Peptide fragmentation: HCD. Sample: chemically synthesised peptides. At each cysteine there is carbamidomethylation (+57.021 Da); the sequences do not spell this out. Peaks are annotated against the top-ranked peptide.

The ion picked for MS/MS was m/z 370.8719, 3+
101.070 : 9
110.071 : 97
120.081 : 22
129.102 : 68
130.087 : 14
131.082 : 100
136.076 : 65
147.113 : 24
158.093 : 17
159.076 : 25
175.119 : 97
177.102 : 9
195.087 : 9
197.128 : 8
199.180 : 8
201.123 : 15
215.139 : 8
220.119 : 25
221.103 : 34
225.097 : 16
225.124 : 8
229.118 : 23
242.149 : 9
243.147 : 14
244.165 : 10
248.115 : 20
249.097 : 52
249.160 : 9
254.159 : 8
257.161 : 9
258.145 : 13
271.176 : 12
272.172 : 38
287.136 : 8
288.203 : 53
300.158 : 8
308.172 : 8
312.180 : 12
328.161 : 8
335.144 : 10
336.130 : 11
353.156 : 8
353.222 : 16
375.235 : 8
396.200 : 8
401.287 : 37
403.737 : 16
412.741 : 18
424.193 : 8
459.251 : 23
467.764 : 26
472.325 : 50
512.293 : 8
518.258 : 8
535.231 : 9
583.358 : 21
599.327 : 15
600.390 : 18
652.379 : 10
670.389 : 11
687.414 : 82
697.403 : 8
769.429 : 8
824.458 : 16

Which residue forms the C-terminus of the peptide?
That is arginine (R).

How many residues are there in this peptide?
It has 10 residues.

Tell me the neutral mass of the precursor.
1109.594 Da [(m/z − 1.00728) × 3].

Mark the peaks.
131.082 a2
110.071 Imm-H
175.119 y1
687.414 y6
288.203 y2
472.325 y4
401.287 y3
467.764 y8-H2O²⁺
159.076 b2
583.358 y5-NH3
600.390 y5
412.741 y7²⁺
158.093 y1-NH3
225.097 internal HS
403.737 y7-H2O²⁺
271.176 y2-NH3
670.389 y6-NH3
335.144 internal QHS-H2O
101.070 Imm-Q
353.156 internal QHS
424.193 b4
512.293 y9²⁺
287.136 b3
396.200 a4

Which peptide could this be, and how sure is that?
1) SAQHSQALLR - 99%

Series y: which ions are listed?
y1, y2, y3, y4, y5, y6, y7 and y9.

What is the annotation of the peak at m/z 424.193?
mz=424.193; ion=b4; description=the first 4 residues (SAQH), charge 1+